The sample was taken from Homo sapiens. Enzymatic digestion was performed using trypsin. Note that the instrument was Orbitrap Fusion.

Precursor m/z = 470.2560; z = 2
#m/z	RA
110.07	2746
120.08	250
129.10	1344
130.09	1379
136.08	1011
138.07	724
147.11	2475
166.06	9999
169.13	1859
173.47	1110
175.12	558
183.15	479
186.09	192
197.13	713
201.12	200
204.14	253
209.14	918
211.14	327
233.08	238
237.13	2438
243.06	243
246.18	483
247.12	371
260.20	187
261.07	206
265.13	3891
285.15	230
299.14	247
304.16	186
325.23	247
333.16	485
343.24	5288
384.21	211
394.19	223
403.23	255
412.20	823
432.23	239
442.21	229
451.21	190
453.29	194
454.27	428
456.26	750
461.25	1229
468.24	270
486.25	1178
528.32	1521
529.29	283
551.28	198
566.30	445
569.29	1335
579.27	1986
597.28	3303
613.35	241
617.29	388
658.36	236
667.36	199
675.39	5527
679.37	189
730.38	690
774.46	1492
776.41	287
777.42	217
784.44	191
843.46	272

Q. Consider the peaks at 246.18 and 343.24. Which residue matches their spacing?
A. It works out to 97.06, which fits proline (P) (residue mass 97.05).

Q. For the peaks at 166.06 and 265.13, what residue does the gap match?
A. Taking the difference yields 99.07, in agreement with valine (V), residue mass 99.07.

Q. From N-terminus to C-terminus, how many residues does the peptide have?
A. Residues: 8.

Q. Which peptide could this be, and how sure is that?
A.
1) [Formyl]-HVFGQPVK | probable, 90%

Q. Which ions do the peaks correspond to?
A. 110.07 = imm(H), 120.08 = imm(F), 129.10 = y1-H2O, 130.09 = y1-NH3, 138.07 = a1, 147.11 = y1, 166.06 = b1, 169.13 = internal PV-CO, 186.09 = internal GQ, 197.13 = internal PV, 237.13 = a2, 246.18 = y2, 247.12 = b2-H2O, 265.13 = b2, 299.14 = b5 2+, 325.23 = y3-H2O, 333.16 = internal FGQ, 343.24 = y3, 384.21 = a3, 394.19 = b3-H2O, 412.20 = b3, 432.23 = internal VFGQ, 451.21 = b4-H2O, 454.27 = y4-NH3, 461.25 = precursor-H2O 2+, 528.32 = y5, 569.29 = a5, 579.27 = b5-H2O, 597.28 = b5, 658.36 = y6-NH3, 675.39 = y6, 774.46 = y7

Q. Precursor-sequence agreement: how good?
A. The deviation from the calculated m/z of 470.2560 is 0.0 ppm.

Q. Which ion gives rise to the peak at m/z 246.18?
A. The identity of the m/z 246.18 peak is y2: the last 2 residues (VK), charge 1+.